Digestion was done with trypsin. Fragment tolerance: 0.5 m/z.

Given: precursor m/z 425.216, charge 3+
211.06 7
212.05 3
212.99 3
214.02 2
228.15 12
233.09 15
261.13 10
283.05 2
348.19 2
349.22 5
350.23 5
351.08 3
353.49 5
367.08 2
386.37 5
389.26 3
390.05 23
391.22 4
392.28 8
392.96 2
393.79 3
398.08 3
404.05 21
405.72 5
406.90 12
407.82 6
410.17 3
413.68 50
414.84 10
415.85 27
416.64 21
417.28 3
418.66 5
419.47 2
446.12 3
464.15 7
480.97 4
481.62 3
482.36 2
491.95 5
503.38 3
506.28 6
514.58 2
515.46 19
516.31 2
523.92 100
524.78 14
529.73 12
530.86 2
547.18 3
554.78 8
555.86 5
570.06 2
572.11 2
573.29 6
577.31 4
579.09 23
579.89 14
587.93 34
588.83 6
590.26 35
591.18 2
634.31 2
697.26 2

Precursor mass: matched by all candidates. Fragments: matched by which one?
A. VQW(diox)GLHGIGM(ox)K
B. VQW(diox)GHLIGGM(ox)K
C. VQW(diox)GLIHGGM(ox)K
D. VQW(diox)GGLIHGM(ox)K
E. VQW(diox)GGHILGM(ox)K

Choice E, VQW(diox)GGHILGM(ox)K.

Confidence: 0.90
Fragment annotation: b2 228.15 | y9++ 523.92 | y5 577.31 | y10++ 587.93 | b6 697.26